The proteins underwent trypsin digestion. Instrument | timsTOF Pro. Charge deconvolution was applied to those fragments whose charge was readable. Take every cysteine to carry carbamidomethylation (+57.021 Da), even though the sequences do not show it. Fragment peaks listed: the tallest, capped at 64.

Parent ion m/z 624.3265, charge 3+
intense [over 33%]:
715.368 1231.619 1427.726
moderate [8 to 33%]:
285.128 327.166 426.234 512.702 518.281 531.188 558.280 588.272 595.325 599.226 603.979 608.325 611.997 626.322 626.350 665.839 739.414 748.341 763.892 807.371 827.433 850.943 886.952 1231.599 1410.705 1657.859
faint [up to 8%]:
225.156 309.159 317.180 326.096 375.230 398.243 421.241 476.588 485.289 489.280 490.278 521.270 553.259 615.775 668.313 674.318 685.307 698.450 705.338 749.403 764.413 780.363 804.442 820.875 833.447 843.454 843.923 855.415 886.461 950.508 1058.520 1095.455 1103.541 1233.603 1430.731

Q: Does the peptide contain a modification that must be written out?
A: Yes. On the peptide: deamidation on N9.

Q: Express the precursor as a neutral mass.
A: 1869.958 Da, found by subtracting 1.00728 from the m/z and multiplying the difference by 3.

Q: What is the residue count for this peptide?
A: 18 residues long.

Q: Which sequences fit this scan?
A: VASSVPVEN(+0.98)FTIHGGLSR
Match confidence: very likely, 95%
Next best: none

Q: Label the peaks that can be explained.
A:
y3 375.230
y5 489.280
y7 739.414
y11 1231.599
y12++ 665.839
y13 1427.726
y14++ 763.892
y16++ 850.943
y17++ 886.461
y6-H2O 608.325
y13-NH3 1410.705
b4-H2O 327.166
b5-H2O 426.234

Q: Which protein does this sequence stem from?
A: 2-oxoglutarate dehydrogenase complex component E1 (Ogdh, Q60597), residues 620 to 637.

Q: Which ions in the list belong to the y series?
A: y3, y5, y7, y11, y12, y13, y14, y16 and y17.

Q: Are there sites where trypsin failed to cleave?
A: The peptide contains none.